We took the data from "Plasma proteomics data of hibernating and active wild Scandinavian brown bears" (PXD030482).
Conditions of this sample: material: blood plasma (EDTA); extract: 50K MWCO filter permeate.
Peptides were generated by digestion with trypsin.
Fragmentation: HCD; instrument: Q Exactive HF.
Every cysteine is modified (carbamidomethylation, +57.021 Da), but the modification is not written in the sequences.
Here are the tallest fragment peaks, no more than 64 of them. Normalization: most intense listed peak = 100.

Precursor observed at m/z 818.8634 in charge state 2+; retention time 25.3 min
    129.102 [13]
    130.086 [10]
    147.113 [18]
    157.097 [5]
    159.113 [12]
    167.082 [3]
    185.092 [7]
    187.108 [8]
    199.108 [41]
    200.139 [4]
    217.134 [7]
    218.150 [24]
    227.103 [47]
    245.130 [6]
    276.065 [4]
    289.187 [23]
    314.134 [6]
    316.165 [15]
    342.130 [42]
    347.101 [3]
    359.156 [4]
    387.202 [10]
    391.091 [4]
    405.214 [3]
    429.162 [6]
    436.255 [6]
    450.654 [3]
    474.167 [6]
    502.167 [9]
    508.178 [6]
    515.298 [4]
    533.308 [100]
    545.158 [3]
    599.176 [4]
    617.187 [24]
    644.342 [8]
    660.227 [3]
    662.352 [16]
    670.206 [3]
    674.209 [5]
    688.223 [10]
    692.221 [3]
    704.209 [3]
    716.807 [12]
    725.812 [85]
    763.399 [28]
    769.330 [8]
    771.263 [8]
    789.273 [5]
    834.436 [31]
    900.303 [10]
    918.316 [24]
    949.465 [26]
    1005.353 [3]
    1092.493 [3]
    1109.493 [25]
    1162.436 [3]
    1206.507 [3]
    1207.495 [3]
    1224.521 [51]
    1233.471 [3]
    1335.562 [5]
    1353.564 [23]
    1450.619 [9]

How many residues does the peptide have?
Residue count: 15.

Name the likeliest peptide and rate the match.
VSPEDCDATEPFAAK - high

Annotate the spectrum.
- y1-H2O, 129.102
- y1-NH3, 130.086
- y1, 147.113
- SP-CO internal, 157.097
- a2, 159.113
- SP-H2O internal, 167.082
- SP internal, 185.092
- b2, 187.108
- PE-CO internal, 199.108
- y2-H2O, 200.139
- PF-CO internal, 217.134
- y2, 218.150
- PE internal, 227.103
- PF internal, 245.130
- DC internal, 276.065
- y3, 289.187
- SPE internal, 314.134
- PFA internal, 316.165
- PED internal, 342.130
- CDA internal, 347.101
- PFAA internal, 387.202
- DCD internal, 391.091
- SPED internal, 429.162
- y4, 436.255
- y5, 533.308
- PEDCD internal, 617.187
- y6-H2O, 644.342
- y6, 662.352
- PEDCDA internal, 688.223
- y13-H2O++, 716.807
- y13++, 725.812
- y7, 763.399
- y14++, 769.330
- y8, 834.436
- y9, 949.465
- y10, 1109.493
- y11-H2O, 1206.507
- y11-NH3, 1207.495
- y11, 1224.521
- y12-H2O, 1335.562
- y12, 1353.564
- y13, 1450.619